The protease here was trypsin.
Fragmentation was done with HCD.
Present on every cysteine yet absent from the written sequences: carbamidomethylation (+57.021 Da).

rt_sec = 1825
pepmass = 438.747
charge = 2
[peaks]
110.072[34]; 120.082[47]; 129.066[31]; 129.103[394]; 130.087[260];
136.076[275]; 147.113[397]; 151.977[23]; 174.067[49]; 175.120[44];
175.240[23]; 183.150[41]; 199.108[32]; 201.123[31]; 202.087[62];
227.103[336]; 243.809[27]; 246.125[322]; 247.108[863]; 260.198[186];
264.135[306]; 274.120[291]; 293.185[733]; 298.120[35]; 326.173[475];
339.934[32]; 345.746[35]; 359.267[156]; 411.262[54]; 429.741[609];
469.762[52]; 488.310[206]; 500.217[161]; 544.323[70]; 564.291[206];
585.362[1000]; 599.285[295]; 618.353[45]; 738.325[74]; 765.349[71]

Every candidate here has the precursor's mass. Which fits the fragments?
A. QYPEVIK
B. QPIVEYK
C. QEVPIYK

The answer is A.

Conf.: 0.99
Peak identities: 129.103 y1-H2O | 130.087 y1-NH3 | 136.076 Imm-Y | 147.113 y1 | 199.108 int PE-CO | 227.103 int PE | 260.198 y2 | 264.135 a2 | 274.120 b2-H2O | 293.185 y5 2+ | 326.173 int PEV | 359.267 y3 | 429.741 parent-H2O 2+ | 488.310 y4 | 500.217 b4-H2O | 585.362 y5 | 599.285 b5-H2O